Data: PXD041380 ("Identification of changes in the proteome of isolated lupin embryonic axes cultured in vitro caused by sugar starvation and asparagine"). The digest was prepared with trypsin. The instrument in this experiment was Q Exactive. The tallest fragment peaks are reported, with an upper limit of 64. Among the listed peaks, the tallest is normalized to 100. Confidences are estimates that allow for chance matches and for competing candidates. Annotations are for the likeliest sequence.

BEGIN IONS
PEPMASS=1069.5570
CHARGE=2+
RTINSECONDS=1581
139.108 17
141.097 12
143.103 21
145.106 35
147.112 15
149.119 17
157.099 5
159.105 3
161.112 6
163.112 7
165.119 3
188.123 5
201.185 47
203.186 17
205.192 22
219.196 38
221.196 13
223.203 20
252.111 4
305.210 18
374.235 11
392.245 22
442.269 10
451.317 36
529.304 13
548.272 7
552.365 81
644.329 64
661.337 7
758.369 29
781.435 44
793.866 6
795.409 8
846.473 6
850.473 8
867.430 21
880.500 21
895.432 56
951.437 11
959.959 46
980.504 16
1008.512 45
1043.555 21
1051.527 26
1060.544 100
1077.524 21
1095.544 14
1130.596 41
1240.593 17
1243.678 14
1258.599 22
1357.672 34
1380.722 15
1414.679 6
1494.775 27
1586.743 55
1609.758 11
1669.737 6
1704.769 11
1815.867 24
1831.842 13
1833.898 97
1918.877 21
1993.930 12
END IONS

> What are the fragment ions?
305.210,whole tag
392.245,b1
451.317,y1
529.304,b2
548.272,b7^2
552.365,y2
644.329,b3
758.369,b4
781.435,y5
793.866,b12^2
867.430,a5
880.500,y6
895.432,b5
1008.512,b6
1043.555,y7
1060.544,p-18^2
1077.524,b7-18
1095.544,b7
1130.596,y8
1240.593,b8-18
1243.678,y9
1258.599,b8
1357.672,b9
1380.722,y10
1414.679,b10
1494.775,y11
1586.743,b12

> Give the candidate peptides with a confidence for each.
(+304.21)-SHDNHLSYVGGDTK(+304.21) (prob. 99%)

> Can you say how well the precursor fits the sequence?
With a calculated m/z of 1069.5580, the error comes to -0.9 ppm.

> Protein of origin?
Putative PB1 domain-containing protein (Lalb_Chr18g0060271, A0A6A4P5X4, Lupinus albus), residues 55 to 68; number of other genes with the same peptide: 1.

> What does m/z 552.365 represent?
mz=552.365; ion=y2; description=the last 2 residues (TK), charge 1+

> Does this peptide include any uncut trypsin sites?
None were missed.